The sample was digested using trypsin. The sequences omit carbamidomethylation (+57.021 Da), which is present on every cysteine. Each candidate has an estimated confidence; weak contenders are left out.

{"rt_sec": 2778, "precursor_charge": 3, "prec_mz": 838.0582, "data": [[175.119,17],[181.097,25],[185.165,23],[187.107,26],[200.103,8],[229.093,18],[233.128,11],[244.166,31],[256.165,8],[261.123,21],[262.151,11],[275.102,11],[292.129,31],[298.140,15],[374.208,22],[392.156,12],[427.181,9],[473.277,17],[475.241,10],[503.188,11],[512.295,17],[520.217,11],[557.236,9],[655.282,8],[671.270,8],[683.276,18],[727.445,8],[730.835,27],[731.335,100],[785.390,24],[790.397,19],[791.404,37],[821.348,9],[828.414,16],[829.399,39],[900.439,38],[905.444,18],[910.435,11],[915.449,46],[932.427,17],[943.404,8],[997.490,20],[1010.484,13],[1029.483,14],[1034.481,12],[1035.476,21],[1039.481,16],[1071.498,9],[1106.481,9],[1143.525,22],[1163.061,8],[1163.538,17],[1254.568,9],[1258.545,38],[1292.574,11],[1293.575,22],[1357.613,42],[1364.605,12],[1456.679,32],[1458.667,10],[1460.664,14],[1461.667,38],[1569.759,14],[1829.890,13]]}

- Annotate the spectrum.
  y1+ +R = 175.119, y2+ +S = 262.151, y4+ +HI = 512.295, y7+ +GME = 829.399, y8+ +A = 900.439, y9+ +E = 1029.483, y10+ +N = 1143.525, y11+ +D = 1258.545, y12+ +V = 1357.613, y13+ +V = 1456.679, y14+ +I = 1569.759, y14++ = 785.390, y16+ +PY = 1829.890, y16++ = 915.449, b2+ +YQ = 292.129, b4+ +NN = 520.217, b5+ +Y = 683.276, b7+ +PY = 943.404, b2-NH3+ = 275.102, b4-NH3+ = 503.188, a5+ = 655.282, int. PYI = 374.208, int. NNY = 392.156, int. PYIV = 473.277

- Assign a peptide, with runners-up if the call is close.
  YQNNYPYIVVDNEAGMEHISR
Assignment confidence: 0.99

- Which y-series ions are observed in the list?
  y1, y2, y4, y7, y8, y9, y10, y11, y12, y13, y14 and y16.

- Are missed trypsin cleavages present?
  No missed sites.

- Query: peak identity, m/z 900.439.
  The ion at m/z 900.439 is y8+, corresponding to the last 8 residues (AGMEHISR), charge 1+.

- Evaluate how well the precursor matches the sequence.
  +1.6 ppm, based on a calculated m/z of 838.0569.